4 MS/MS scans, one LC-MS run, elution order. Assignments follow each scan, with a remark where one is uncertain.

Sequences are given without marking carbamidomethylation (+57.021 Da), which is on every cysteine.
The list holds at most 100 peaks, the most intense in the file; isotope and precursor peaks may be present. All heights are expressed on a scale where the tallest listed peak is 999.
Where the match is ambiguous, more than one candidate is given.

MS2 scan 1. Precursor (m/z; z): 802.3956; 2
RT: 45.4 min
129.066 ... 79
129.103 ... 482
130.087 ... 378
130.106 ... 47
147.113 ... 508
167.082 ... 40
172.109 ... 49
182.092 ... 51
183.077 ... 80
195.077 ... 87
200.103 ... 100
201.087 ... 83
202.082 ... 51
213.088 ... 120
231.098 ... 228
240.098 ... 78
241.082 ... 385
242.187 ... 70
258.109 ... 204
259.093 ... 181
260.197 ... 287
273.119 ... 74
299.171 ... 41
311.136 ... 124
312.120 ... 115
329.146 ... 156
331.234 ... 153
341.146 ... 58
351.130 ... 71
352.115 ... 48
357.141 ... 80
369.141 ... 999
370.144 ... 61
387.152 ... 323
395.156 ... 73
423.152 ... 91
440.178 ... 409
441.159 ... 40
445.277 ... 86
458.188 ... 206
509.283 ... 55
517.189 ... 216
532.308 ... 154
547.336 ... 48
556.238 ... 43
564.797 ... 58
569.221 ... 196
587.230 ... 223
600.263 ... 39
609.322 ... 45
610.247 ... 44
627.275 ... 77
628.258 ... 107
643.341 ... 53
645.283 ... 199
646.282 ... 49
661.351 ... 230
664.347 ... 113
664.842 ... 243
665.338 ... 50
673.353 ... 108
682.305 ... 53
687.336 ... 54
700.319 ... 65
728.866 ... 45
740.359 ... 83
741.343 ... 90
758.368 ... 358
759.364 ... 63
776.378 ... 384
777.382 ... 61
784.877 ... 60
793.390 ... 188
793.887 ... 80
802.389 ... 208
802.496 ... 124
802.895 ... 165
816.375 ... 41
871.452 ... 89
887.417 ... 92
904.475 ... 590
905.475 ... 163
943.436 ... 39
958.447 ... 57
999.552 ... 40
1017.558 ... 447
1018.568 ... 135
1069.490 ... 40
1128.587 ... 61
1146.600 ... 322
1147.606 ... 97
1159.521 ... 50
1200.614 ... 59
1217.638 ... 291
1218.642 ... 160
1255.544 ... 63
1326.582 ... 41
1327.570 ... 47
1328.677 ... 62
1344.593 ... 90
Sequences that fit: unidentified

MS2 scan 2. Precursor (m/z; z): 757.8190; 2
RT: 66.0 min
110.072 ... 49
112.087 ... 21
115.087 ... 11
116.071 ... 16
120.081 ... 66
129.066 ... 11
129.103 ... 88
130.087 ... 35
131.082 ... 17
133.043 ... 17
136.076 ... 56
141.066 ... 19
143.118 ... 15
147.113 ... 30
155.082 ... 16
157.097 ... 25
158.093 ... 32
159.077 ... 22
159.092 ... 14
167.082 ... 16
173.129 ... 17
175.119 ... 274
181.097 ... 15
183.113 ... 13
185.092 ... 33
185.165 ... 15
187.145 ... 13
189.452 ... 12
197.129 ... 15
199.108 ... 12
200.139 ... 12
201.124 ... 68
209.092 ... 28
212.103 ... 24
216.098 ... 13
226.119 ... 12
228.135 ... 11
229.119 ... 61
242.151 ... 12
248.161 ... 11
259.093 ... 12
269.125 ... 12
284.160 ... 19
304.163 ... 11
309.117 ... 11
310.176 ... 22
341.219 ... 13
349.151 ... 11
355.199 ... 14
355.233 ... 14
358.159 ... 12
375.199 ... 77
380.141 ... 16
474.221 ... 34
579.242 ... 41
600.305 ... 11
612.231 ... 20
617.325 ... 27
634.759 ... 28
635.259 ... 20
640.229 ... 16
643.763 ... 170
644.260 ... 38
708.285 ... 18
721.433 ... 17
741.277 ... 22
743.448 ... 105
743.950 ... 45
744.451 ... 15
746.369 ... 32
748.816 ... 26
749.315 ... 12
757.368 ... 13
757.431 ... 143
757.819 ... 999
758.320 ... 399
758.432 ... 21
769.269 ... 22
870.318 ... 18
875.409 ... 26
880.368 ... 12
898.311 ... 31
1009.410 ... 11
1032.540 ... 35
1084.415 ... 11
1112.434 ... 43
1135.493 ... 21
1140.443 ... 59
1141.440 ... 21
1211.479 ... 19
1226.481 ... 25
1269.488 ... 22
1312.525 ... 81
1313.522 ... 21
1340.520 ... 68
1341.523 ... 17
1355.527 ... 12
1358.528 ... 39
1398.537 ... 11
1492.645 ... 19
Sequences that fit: {"VEEMEEELEAER with a sodium ion in place of a proton (+21.982 Da); the site is not settled": "strong, 90%"}
Annotated peaks:
112.087: Imm-R-NH3
158.093: y(1)-NH3
175.119: y(1)
201.124: a(2)
229.119: b(2)
259.093: EE internal
304.163: y(2)
375.199: y(3)
380.141: b(3)
600.305: y(5)-NH3
612.231: a(5)
617.325: y(5)
634.759: y(10)-H2O^2
635.259: y(10)-H2O^2 iso1
640.229: b(5)
643.763: y(10)^2
644.260: y(10)^2 iso1
708.285: y(11)^2
741.277: a(6)
746.369: y(6)
748.816: parent-H2O^2
749.315: parent-H2O^2 iso1
757.819: parent^2
758.320: parent^2 iso1
769.269: b(6)
870.318: a(7)
875.409: y(7)
898.311: b(7)
1135.493: y(9)
1140.443: b(9)
1141.440: b(9) iso1
1211.479: b(10)
1269.488: y(10)-NH3
1312.525: a(11)
1313.522: a(11) iso1
1340.520: b(11)
1341.523: b(11) iso1
1398.537: y(11)-NH3

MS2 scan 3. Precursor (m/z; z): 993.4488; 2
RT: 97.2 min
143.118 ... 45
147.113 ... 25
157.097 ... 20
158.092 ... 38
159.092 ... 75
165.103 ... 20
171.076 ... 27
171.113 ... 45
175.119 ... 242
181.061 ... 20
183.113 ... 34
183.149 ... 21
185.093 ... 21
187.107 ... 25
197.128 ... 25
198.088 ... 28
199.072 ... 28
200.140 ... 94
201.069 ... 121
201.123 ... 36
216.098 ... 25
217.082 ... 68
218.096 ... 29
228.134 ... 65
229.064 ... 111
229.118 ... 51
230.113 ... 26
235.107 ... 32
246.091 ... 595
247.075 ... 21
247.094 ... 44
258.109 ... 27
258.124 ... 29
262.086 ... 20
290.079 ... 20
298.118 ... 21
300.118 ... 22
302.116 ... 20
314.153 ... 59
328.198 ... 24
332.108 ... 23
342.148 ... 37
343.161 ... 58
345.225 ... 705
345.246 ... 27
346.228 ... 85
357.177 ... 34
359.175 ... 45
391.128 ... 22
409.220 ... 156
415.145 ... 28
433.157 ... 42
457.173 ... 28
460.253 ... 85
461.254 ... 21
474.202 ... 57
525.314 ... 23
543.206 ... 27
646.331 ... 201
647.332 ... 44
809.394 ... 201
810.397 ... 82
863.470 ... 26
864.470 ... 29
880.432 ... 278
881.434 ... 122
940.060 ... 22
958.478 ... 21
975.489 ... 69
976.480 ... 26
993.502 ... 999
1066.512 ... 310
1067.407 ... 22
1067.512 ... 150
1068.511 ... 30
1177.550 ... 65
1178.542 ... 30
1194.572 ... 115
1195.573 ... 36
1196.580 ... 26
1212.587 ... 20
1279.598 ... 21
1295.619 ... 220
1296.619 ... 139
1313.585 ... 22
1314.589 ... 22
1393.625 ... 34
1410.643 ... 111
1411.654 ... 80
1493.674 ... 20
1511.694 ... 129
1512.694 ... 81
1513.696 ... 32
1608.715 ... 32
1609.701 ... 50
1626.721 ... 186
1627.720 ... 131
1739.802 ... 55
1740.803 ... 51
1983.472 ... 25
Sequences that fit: {"MNIDTDTQWAYWDGLR with an M+1 precursor": "very strong, 99%"}
Annotated peaks:
143.118: GL-CO internal
158.092: y(1)-NH3
159.092: Imm-W
171.113: GL internal
175.119: y(1)
199.072: DT-H2O internal
200.140: NI-CO internal
201.123: ID-CO internal
217.082: DT internal
218.096: a(2)
228.134: NI internal
229.064: b(2)-NH3
229.118: ID internal
230.113: TQ internal
235.107: AY internal
246.091: b(2)
247.094: b(2) iso1
258.124: WA internal
302.116: WD internal
328.198: y(3)-NH3
332.108: DTD internal
342.148: b(3)-NH3
343.161: NID internal
345.225: y(3)
346.228: y(3) iso1
359.175: b(3)
433.157: DTDT internal
457.173: b(4)-NH3
460.253: y(4)
461.254: y(4) iso1
474.202: b(4)
646.331: y(5)
647.332: y(5) iso1
809.394: y(6)
810.397: y(6) iso1
880.432: y(7)
881.434: y(7) iso1
1066.512: y(8)
1067.512: y(8) iso1
1068.511: y(8) iso2
1177.550: y(9)-NH3
1194.572: y(9)
1195.573: y(9) iso1
1196.580: y(9) iso2
1295.619: y(10)
1296.619: y(10) iso1
1393.625: y(11)-NH3
1410.643: y(11)
1411.654: y(11) iso1
1493.674: y(12)-H2O
1511.694: y(12)
1512.694: y(12) iso1
1513.696: y(12) iso2
1608.715: y(13)-H2O
1609.701: y(13)-NH3
1626.721: y(13)
1627.720: y(13) iso1
1739.802: y(14)
1740.803: y(14) iso1

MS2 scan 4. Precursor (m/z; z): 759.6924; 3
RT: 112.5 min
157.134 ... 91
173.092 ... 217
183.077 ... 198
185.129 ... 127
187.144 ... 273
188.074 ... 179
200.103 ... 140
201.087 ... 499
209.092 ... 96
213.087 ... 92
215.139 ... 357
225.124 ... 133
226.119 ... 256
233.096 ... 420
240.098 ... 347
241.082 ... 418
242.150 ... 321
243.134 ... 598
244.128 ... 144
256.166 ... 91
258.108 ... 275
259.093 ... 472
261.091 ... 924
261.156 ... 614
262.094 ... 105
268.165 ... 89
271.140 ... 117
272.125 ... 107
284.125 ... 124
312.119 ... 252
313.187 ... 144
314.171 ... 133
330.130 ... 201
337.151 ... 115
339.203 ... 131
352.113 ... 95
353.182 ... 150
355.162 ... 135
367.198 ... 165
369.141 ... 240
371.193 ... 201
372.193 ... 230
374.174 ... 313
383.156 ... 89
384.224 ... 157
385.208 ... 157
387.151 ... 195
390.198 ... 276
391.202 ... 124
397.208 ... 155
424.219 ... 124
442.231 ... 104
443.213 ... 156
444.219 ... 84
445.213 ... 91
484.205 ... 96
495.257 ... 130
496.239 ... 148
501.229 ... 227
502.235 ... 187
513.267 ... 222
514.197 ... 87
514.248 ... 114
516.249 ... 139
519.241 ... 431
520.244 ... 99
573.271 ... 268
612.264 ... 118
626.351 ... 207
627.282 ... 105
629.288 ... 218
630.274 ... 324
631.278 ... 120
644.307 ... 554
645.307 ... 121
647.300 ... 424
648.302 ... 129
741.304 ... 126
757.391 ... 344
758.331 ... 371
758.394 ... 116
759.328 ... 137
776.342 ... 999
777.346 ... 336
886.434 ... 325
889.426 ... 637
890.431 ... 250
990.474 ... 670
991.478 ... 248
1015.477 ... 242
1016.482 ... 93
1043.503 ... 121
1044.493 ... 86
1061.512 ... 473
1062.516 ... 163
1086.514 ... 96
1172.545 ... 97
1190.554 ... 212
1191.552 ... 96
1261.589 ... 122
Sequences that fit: {"EELQ[+0.9840]AALEEAEATLEQEENK with an M+2 precursor": "strong, 85%", "something else": "very weak, 15%"}
Annotated peaks:
241.082: b(2)-H2O
244.128: y(2)-NH3
256.166: AAL internal
259.093: b(2)
261.156: y(2)
272.125: Q[+0.9840]AA internal
312.119: EEA-H2O internal
314.171: LQ[+0.9840]A internal
330.130: EEA internal
353.182: LEQ-H2O internal
369.141: EQE-H2O internal
371.193: LEQ internal
385.208: LQ[+0.9840]AA internal
387.151: EQE internal
390.198: y(3)
391.202: y(3) iso1
443.213: ELQ[+0.9840]A internal
444.219: ELQ[+0.9840]A internal iso1
445.213: y(7)^2
501.229: y(4)-H2O
502.235: y(4)-H2O iso1
519.241: y(4)
520.244: y(4) iso1
629.288: y(5)-H2O
630.274: y(5)-NH3
631.278: y(5)-NH3 iso1
647.300: y(5)
648.302: y(5) iso1
776.342: y(6)
777.346: y(6) iso1
889.426: y(7)
890.431: y(7) iso1
990.474: y(8)
991.478: y(8) iso1
1043.503: y(9)-H2O
1044.493: y(9)-NH3
1061.512: y(9)
1062.516: y(9) iso1
1172.545: y(10)-H2O
1190.554: y(10)
1191.552: y(10) iso1
1261.589: y(11)

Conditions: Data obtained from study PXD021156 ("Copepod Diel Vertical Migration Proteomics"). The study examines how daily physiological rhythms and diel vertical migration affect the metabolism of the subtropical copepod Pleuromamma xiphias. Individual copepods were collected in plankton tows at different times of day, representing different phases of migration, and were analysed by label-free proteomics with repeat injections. The sample: organism: Pleuromamma xiphias; material: whole body (single copepod); setting: open ocean, subtropical Atlantic, plankton tow. Peptides were generated by digestion with trypsin. Instrument = Q Exactive; fragmentation = HCD.